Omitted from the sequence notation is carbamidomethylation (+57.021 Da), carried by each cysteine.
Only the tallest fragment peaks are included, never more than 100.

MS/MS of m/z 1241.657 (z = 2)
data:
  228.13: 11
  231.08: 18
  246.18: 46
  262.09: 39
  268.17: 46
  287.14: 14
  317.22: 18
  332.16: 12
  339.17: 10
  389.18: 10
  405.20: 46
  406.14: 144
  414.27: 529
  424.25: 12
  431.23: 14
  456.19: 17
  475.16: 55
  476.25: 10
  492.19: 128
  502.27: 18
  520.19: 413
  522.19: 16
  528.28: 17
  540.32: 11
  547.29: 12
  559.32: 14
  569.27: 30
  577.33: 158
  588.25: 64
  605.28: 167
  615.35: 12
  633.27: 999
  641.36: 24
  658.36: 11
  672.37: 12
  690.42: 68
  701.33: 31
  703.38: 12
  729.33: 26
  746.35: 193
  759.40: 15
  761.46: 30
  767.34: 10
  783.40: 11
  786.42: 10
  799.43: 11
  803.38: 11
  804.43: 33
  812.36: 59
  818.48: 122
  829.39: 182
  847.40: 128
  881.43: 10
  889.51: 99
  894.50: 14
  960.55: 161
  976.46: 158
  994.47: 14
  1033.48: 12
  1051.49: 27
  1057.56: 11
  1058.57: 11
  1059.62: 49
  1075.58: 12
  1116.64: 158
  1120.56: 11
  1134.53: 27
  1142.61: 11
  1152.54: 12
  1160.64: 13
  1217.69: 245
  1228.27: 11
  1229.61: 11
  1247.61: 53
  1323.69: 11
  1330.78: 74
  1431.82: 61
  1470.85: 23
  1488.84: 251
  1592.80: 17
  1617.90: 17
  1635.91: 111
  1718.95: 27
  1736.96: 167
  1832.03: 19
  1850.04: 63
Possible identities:
1. (-17.03)-QFM(+15.99)NLLTFGTITGVAAGALYPAVK	0.99
Modifications: cyclisation to pyroglutamate on the N-terminus and oxidation on M3
Chemical formula: C116H180N26O32S
Cleavages seen: 20 of 23
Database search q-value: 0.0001
Source protein: Cytochrome b6-f complex iron-sulfur subunit 2 (petC2, P26290)
Position in protein: 17-40
Measured neutral mass: 2481.299 Da
Matched peaks: {"228.13": "NL internal", "246.18": "y2", "262.09": "M(+15.99)N internal", "268.17": "PAV internal", "317.22": "y3", "332.16": "YPA internal", "406.14": "b3", "414.27": "y4", "431.23": "YPAV internal", "456.19": "b4-CH4SO", "492.19": "a4", "520.19": "b4", "569.27": "b5-CH4SO", "577.33": "y5", "605.28": "a5", "633.27": "b5", "690.42": "y6", "729.33": "b6-NH3", "746.35": "b6", "761.46": "y7", "783.40": "b7-CH4SO", "818.48": "y8", "829.39": "b7-H2O", "847.40": "b7", "889.51": "y9", "960.55": "y10", "976.46": "b8-H2O", "994.47": "b8", "1033.48": "b9-H2O", "1051.49": "b9", "1059.62": "y11", "1116.64": "y12", "1134.53": "b10-H2O", "1152.54": "b10", "1217.69": "y13", "1247.61": "b11-H2O", "1330.78": "y14", "1431.82": "y15", "1488.84": "y16", "1617.90": "y17-H2O", "1635.91": "y17", "1718.95": "y18-H2O", "1736.96": "y18", "1832.03": "y19-H2O", "1850.04": "y19"}

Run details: Sample: Synechocystis sp. PCC 6803 substr. GT-I. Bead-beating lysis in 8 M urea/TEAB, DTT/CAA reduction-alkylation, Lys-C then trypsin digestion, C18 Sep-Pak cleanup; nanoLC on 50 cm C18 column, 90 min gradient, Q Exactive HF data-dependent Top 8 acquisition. Recorded for this sample: strain: PCC 6803 substrain GT-I; material: cells; medium: BG-11; setting: turbidostat photobioreactor, artificial day-night light regime, 7% CO2. Digestion was done with trypsin. Instrument and fragmentation method: Q Exactive HF, HCD.